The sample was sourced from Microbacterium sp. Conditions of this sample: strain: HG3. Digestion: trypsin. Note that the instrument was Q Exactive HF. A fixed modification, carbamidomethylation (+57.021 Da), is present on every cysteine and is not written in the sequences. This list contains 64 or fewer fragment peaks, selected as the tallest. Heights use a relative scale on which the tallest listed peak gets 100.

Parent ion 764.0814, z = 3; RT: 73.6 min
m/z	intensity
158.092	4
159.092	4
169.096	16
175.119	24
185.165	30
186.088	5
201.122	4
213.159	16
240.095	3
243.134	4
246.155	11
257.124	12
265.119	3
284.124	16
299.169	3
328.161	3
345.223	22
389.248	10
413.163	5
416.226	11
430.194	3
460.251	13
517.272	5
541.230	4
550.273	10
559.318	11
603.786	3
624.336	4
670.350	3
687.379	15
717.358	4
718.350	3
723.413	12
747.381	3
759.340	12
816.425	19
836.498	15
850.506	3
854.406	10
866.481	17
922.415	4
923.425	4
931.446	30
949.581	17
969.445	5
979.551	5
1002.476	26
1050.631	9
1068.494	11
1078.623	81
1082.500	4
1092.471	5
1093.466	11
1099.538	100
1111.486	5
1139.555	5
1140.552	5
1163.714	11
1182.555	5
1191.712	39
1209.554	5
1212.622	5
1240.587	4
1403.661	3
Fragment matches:
y10	1099.538
b10	1078.623
b11	1191.712
y8	931.446
a2	185.165
y9	1002.476
y1	175.119
y3	345.223
y7	816.425
b9	949.581
PA internal	169.096
PAD internal	284.124
b2	213.159
b8	836.498
y6	687.379
y4	460.251
b7	723.413
y2	246.155
y5	559.318
a11	1163.714
y10 2+	550.273
a10	1050.631
PADE internal	413.163
y11	1212.622
y10-NH3	1082.500
y1-NH3	158.092
LE internal	243.134
y6-NH3	670.350
Peptide candidates:
- VLAARPDLLELPADEQVDVAR	90%
Modified residues: none
Chemical formula: C100H168N28O33
Theoretical neutral mass: 2289.2329 Da
Intensity explained: 73%
Cleavages seen: 15 of 20
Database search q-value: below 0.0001
Precursor neutral mass: 2289.222 Da